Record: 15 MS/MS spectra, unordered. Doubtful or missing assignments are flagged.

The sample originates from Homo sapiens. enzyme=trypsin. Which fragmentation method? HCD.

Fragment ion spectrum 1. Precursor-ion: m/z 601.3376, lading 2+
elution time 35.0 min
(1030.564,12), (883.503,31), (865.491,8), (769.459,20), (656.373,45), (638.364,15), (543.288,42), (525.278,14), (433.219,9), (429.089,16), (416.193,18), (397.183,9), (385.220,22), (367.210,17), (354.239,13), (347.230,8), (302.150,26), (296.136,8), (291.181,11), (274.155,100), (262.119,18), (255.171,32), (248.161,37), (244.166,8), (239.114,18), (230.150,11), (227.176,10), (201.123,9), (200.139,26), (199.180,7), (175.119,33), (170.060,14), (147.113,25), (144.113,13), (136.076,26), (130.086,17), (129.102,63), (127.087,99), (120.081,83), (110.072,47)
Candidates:
1. [+43.0058]-KFNILGTHTK [99%]
Elemental formula: C54H88N16O15
Monoisotopic mass: 1200.6615 Da
Order taken from the database: G6-T7
Labelled peaks: 110.072: immonium H, 120.081: immonium F, 129.102: y1-H2O, 130.086: y1-NH3, 144.113: a1, 147.113: y1, 199.180: int. IL-CO, 227.176: int. IL, 230.150: y2-H2O, 239.114: int. TH, 248.161: y2, 262.119: int. FN, 291.181: a2, 296.136: int. GTH, 302.150: b2-NH3, 367.210: y3-H2O, 385.220: y3, 397.183: int. GTHT, 416.193: b3-NH3, 433.219: b3, 525.278: y5-H2O, 543.288: y5, 638.364: y6-H2O, 656.373: y6, 769.459: y7, 865.491: y8-H2O, 883.503: y8, 1030.564: y9

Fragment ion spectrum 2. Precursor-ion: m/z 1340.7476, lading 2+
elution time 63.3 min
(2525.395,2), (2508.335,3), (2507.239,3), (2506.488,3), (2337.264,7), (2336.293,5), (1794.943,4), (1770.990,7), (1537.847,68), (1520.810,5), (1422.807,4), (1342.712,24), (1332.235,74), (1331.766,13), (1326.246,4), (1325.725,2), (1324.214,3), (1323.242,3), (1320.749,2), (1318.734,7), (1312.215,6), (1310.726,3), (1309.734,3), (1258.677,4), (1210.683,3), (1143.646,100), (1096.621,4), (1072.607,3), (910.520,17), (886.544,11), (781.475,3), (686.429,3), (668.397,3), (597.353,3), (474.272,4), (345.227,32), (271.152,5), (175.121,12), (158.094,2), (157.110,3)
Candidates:
1. RNGGVIALESVNVIDAGETVLVEGLR [99%]
Elemental formula: C115H198N34O39
Monoisotopic mass: 2679.4555 Da
Order taken from the database: R1-N2, G3-I6, A7-L8, S10-V11, N12-V13, G17-E18, T19-V20, L21-V22, G24-L25
Labelled peaks: 157.110: y1-H2O, 158.094: y1-NH3, 175.121: y1, 271.152: b2, 345.227: y3, 474.272: y4, 597.353: b6, 686.429: y6, 781.475: b8, 886.544: y8, 910.520: b9, 1072.607: y10, 1096.621: b11, 1143.646: y11, 1258.677: y12, 1309.734: b13, 1310.726: b13 13C, 1332.235: precursor-NH3 2+, 1422.807: b14, 1520.810: b15-NH3, 1537.847: b15, 1770.990: y17, 1794.943: b18, 2336.293: y23-NH3

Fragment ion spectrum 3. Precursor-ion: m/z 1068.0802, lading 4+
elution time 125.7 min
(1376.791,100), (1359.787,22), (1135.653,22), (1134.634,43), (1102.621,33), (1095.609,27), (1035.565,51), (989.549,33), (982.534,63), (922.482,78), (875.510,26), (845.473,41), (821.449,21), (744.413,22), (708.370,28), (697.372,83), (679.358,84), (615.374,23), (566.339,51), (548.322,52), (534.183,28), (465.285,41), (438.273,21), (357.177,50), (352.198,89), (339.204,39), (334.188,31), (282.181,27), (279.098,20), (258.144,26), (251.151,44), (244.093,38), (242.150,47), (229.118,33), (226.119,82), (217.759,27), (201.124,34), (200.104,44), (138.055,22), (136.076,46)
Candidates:
1. TIHLTMPQLVLQGSYDLQDLLAQAELPAILHTELNLQK picked at isotope +1 [85%]
2. none of these [15%]
Elemental formula: C192H315N49O58S
Monoisotopic mass: 4267.2926 Da
Order taken from the database: T1-H3, T5-M6, P7-Q8, L11-L26, P27-I29, T32-E33, L34-K38
Labelled peaks: 136.076: immonium Y, 200.104: int. AQ, 201.124: int. DL-CO, 226.119: int. PQ, 229.118: int. DL, 242.150: int. QL, 244.093: int. QD, 251.151: int. IH, 258.144: y2-NH3, 279.098: int. YD, 282.181: int. LPA, 334.188: b3-H2O, 339.204: int. PQL, 352.198: b3, 357.177: int. DLQ, 438.273: int. PQLV, 465.285: b4, 615.374: y5, 679.358: b6-H2O, 697.372: b6, 845.473: y7, 922.482: b8, 982.534: y8, 1035.565: b9, 1095.609: y9, 1134.634: b10, 1376.791: y12

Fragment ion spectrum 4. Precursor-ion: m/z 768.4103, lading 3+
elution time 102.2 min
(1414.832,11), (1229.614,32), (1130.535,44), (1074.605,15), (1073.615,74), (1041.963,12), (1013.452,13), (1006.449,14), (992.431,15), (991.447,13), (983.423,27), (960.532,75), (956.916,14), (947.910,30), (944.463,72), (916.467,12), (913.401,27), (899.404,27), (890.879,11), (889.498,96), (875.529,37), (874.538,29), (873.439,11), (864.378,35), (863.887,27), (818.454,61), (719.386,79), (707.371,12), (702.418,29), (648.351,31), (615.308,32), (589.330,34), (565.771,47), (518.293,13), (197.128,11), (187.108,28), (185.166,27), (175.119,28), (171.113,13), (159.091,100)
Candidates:
1. GRPVYDGQAWVLAAVAC[+57.0215]TVLR picked at isotope +1 [90%]
Elemental formula: C103H164N30O28S
Monoisotopic mass: 2301.2052 Da
Order taken from the database: G1-A9, C17-L20
Labelled peaks: 159.091: immonium W, 171.113: int. AV, 175.119: y1, 197.128: int. PV, 565.771: b10 2+, 615.308: b11 2+, 648.351: y5, 707.371: b13 2+, 719.386: y6, 818.454: y7, 889.498: y8, 916.467: a9, 944.463: b9, 960.532: y9, 1073.615: y10, 1130.535: b10, 1229.614: b11

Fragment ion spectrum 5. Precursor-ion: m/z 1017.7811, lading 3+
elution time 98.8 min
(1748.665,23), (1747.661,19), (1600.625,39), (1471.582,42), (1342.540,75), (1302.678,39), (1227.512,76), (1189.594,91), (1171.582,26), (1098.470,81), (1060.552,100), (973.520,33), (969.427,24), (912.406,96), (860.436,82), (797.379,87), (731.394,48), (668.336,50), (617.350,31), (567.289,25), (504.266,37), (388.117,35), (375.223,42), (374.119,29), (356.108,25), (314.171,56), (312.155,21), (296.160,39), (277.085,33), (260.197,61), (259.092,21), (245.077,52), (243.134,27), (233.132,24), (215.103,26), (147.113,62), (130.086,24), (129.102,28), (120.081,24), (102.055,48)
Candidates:
1. Q[+0.9840]VERATEDGEEDEEMIESIENLEDLK [85%]
2. none of these [15%]
Elemental formula: C124H199N31O56S
Monoisotopic mass: 3050.3398 Da
Order taken from the database: Q1-M15
Labelled peaks: 102.055: a1, 129.102: y1-H2O, 130.086: y1-NH3, 147.113: y1, 243.134: int. IE, 245.077: int. ED, 259.092: int. EE, 260.197: y2, 356.108: int. EED-H2O, 374.119: int. EED, 375.223: y3, 504.266: y4, 567.289: b5-H2O, 617.350: y5, 668.336: b6-H2O, 731.394: y6, 797.379: b7-H2O, 860.436: y7, 912.406: b8-H2O, 969.427: b9-H2O, 973.520: y8, 1060.552: y9, 1098.470: b10-H2O, 1171.582: y10-H2O, 1189.594: y10, 1227.512: b11-H2O, 1302.678: y11, 1342.540: b12-H2O, 1471.582: b13-H2O, 1600.625: b14-H2O

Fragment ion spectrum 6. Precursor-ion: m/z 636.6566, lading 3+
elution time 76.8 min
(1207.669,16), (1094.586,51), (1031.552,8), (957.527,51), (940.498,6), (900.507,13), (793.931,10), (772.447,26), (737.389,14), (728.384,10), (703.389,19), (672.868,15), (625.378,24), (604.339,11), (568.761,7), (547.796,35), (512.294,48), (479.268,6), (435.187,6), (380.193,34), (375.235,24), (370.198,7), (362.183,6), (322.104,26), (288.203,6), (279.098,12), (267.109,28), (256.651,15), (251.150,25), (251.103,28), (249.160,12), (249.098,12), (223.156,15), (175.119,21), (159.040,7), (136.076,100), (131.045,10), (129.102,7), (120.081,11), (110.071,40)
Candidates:
1. [+43.0058]-DYIEHLHGQFLHSLR [99%]
Elemental formula: C86H126N26O24
Monoisotopic mass: 1906.9438 Da
Order taken from the database: none
Labelled peaks: 110.071: immonium H, 120.081: immonium F, 131.045: a1, 136.076: immonium Y, 159.040: b1, 175.119: y1, 223.156: int. HL-CO, 249.098: int. EH-H2O, 251.150: int. HL, 256.651: y4 2+, 267.109: int. EH, 288.203: y2, 322.104: b2, 362.183: int. IEH-H2O, 375.235: y3, 380.193: int. IEH, 435.187: b3, 479.268: y8 2+, 512.294: y4, 547.796: y9 2+, 568.761: b9 2+, 604.339: y10 2+, 625.378: y5, 672.868: y11 2+, 728.384: y12-H2O 2+, 737.389: y12 2+, 772.447: y6, 793.931: y13 2+, 900.507: y7, 940.498: y8-NH3, 957.527: y8, 1094.586: y9, 1207.669: y10

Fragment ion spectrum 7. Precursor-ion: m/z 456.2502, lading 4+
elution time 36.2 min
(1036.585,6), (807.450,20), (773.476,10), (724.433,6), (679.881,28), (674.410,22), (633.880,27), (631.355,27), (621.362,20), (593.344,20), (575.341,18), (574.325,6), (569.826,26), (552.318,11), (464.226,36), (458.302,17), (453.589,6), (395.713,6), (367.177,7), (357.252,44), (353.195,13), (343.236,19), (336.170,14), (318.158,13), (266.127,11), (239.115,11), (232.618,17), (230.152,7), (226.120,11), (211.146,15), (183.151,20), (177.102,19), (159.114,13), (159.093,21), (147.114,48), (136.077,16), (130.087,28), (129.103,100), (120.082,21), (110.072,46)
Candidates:
1. PTHQPPQTKWYTPIK [99%]
Elemental formula: C86H128N22O22
Monoisotopic mass: 1820.9574 Da
Order taken from the database: P1-H3, P6-Q7, T8-K9, P13-I14
Labelled peaks: 110.072: immonium H, 129.103: y1-H2O, 130.087: y1-NH3, 136.077: immonium Y, 147.114: y1, 159.093: immonium W, 183.151: int. PI-CO, 211.146: int. PI, 226.120: int. QP, 230.152: int. TK, 232.618: b4 2+, 239.115: int. TH, 266.127: int. HQ, 318.158: b3-H2O, 336.170: b3, 357.252: y3, 367.177: int. THQ, 395.713: y6-NH3 2+, 453.589: y11 3+, 458.302: y4, 464.226: b4, 552.318: int. PPQTK, 621.362: y5, 631.355: y10 2+, 679.881: y11 2+, 807.450: y6, 1036.585: y8

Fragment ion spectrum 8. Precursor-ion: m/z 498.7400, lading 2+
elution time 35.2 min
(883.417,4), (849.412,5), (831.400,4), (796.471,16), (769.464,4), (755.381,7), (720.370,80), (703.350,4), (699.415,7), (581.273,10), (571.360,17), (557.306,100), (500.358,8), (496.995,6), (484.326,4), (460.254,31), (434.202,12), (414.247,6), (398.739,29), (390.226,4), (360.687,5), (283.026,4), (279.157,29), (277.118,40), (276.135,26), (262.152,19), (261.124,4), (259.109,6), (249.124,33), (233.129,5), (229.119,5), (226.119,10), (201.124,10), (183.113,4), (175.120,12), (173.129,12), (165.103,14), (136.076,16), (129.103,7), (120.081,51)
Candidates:
1. FQ[+0.9840]YPPSTR [85%]
2. none of these [15%]
Elemental formula: C46H65N11O14
Monoisotopic mass: 995.4712 Da
Order taken from the database: P5-T7
Labelled peaks: 120.081: immonium F, 136.076: immonium Y, 175.120: y1, 233.129: int. YP-CO, 249.124: a2, 259.109: b2-H2O, 261.124: int. YP, 277.118: b2, 279.157: y5 2+, 360.687: y6 2+, 460.254: y4, 557.306: y5, 703.350: y6-NH3, 720.370: y6, 831.400: y7-H2O, 849.412: y7

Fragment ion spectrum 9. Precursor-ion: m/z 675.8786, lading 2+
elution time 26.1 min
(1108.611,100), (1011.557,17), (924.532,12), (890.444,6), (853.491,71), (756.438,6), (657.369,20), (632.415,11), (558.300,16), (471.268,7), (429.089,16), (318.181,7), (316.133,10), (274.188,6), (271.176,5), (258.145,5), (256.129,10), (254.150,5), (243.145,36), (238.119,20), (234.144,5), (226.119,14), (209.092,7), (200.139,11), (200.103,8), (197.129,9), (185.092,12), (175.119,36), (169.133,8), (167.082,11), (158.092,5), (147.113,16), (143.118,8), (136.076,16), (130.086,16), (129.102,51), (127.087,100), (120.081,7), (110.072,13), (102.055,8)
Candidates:
1. [+43.0058]-AKPSAPVVSGPAAR [99%]
Elemental formula: C58H99N19O18
Monoisotopic mass: 1349.7415 Da
Order taken from the database: A1-K2, G10-A13
Labelled peaks: 158.092: y1-NH3, 167.082: int. PS-H2O, 169.133: int. PV-CO, 175.119: y1, 185.092: int. PS, 197.129: int. PV, 226.119: b2-NH3, 238.119: int. PSA-H2O, 243.145: b2, 256.129: int. PSA, 471.268: y5, 558.300: y6, 657.369: y7, 756.438: y8, 853.491: y9, 924.532: y10, 1011.557: y11, 1108.611: y12

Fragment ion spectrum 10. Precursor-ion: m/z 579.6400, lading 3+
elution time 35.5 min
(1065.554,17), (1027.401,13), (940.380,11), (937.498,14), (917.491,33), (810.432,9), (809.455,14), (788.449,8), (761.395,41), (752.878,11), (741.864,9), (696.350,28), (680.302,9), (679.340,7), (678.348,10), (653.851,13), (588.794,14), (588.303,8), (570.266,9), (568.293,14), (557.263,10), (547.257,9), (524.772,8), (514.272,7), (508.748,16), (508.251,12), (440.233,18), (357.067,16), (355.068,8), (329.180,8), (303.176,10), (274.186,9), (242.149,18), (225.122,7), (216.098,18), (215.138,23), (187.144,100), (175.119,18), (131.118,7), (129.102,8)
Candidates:
1. TITNLQQQIQQHQR picked at isotope +1 [70%]
2. TITN[+0.9840]LQQQIQQHQR [20%]
The 1 Da shift has two readings: isotope or deamidation.
Labelled peaks (top candidate): 175.119: y1, 187.144: a2, 215.138: b2, 216.098: int. TN, 242.149: int. LQ, 303.176: y2, 329.180: int. ITN, 440.233: y3, 568.293: y4, 588.794: y9-NH3 2+, 653.851: y10 2+, 696.350: y5, 752.878: y12-NH3 2+, 761.395: y12 2+, 937.498: y7, 1065.554: y8

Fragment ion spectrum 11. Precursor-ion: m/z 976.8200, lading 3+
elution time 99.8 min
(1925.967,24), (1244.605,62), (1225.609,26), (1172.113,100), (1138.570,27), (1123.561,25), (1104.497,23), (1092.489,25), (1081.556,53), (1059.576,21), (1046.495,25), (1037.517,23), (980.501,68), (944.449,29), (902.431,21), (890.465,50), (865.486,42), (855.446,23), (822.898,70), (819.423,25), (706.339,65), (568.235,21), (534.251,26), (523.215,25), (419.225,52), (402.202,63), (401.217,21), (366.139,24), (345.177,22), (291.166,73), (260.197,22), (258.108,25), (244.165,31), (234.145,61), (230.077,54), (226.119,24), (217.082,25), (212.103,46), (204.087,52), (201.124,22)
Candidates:
1. VANDN[+0.9840]APEHALRPGFLSTFALATDQGSK [40%]
2. VAN[+0.9840]DNAPEHALRPGFLSTFALATDQGSK [25%]
3. VANDNAPEHALRPGFLSTFALATDQGSK picked at isotope +1 [20%]
Labelled peaks (top candidate): 201.124: int. LS, 217.082: int. TD, 230.077: int. ND, 234.145: y2, 291.166: y3, 401.217: y4-H2O, 402.202: y4-NH3, 419.225: y4, 534.251: y5, 568.235: b6-H2O, 706.339: y7, 819.423: y8, 890.465: y9, 1037.517: y10, 1123.561: y21 2+, 1138.570: y11, 1172.113: y22 2+, 1225.609: y12

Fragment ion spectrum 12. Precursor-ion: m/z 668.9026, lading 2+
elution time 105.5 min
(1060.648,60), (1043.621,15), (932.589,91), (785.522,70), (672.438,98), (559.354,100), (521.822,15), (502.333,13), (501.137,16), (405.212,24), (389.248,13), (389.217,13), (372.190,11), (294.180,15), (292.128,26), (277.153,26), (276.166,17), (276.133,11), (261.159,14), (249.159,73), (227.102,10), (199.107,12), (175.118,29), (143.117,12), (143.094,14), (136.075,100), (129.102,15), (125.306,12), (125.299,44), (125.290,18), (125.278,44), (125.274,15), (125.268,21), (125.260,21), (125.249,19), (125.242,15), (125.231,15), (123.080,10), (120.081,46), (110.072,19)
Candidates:
1. LYQFLLGLLTR [99%]
Elemental formula: C65H105N15O15
Monoisotopic mass: 1335.7915 Da
Order taken from the database: L1-Y2
Labelled peaks: 120.081: immonium F, 136.075: immonium Y, 175.118: y1, 249.159: a2, 261.159: int. FL, 276.133: int. QF, 276.166: y2, 277.153: b2, 292.128: int. YQ, 389.217: int. QFL, 389.248: y3, 405.212: b3, 502.333: y4, 521.822: y9-H2O 2+, 559.354: y5, 672.438: y6, 785.522: y7, 932.589: y8, 1043.621: b9-H2O, 1060.648: y9

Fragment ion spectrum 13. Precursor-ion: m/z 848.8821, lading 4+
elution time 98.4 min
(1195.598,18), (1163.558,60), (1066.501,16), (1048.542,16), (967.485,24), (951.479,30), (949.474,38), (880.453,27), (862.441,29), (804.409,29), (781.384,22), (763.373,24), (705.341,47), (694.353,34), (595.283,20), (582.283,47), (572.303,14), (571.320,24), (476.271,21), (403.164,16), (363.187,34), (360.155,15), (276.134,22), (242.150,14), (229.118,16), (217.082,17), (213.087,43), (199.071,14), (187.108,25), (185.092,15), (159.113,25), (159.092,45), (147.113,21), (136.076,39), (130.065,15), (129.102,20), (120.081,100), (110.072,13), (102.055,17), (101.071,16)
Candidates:
1. SVVGHDVSVSVETQGDDWDTDPDFVNDISEK picked at isotope +1 [90%]
Elemental formula: C144H215N37O58
Monoisotopic mass: 3390.5012 Da
Order taken from the database: S1-V2, V3-D6, V11-E12, T13-D21, N26-D27, S29-E30
Labelled peaks: 101.071: immonium Q, 102.055: immonium E, 110.072: immonium H, 120.081: immonium F, 129.102: y1-H2O, 147.113: y1, 159.092: immonium W, 159.113: a2, 185.092: int. DP-CO, 187.108: b2, 199.071: int. DT-H2O, 213.087: int. DP, 217.082: int. DT, 229.118: int. VE, 360.155: int. PDF, 363.187: y3, 403.164: int. WDT, 476.271: y4, 582.283: y10 2+, 595.283: b6, 694.353: b7, 705.341: y6, 763.373: b8-H2O, 781.384: b8, 804.409: y7, 862.441: b9-H2O, 880.453: b9, 949.474: b10-H2O, 951.479: y8, 967.485: b10, 1048.542: b11-H2O, 1066.501: y9, 1163.558: y10, 1195.598: b12

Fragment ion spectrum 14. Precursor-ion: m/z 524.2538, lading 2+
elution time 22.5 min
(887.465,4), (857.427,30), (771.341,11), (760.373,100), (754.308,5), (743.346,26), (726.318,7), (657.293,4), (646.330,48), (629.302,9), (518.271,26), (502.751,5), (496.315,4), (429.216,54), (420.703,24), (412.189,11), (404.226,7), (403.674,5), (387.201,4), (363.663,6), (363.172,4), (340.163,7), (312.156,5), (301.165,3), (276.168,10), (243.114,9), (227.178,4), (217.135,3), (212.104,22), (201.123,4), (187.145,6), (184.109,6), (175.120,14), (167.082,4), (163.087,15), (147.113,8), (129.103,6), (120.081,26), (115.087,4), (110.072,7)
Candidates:
1. [+43.0058]-FPNQNQTR [99%]
Elemental formula: C43H66N16O15
Monoisotopic mass: 1046.4894 Da
Order taken from the database: none
Labelled peaks: 120.081: immonium F, 163.087: a1, 175.120: y1, 184.109: int. PN-CO, 212.104: int. PN, 276.168: y2, 340.163: int. PNQ, 387.201: y3-NH3, 404.226: y3, 420.703: y7-NH3 2+, 429.216: y7 2+, 518.271: y4, 629.302: y5-NH3, 646.330: y5, 743.346: y6-NH3, 760.373: y6, 857.427: y7

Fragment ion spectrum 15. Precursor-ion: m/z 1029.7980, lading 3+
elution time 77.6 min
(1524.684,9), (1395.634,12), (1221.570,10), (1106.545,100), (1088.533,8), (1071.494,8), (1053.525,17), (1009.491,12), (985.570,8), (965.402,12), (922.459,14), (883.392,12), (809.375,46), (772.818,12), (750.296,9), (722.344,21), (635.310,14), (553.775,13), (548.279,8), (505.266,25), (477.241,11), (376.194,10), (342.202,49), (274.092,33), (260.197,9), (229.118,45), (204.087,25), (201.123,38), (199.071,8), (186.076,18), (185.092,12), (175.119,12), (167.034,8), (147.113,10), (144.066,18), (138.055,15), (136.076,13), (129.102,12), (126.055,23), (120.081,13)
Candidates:
1. DLIYIN[+0.9840]DEDPSSSIESSDPSLSSSATSNR [90%]
2. DLIYINDEDPSSSIESSDPSLSSSATSNR picked at isotope +1 [10%]
The 1 Da shift has two readings: isotope or deamidation.
Elemental formula: C126H199N33O57
Monoisotopic mass: 3086.3688 Da
Order taken from the database: D1-L2, I5-I14, S27-N28
Labelled peaks (top candidate): 136.076: immonium Y, 175.119: y1, 185.092: int. PS, 201.123: a2, 229.118: b2, 342.202: b3, 376.194: y3, 477.241: y4, 505.266: b4, 548.279: y5, 553.775: y11 2+, 635.310: y6, 722.344: y7, 809.375: y8, 922.459: y9, 1009.491: y10, 1088.533: y11-H2O, 1106.545: y11, 1221.570: y12, 1395.634: y14, 1524.684: y15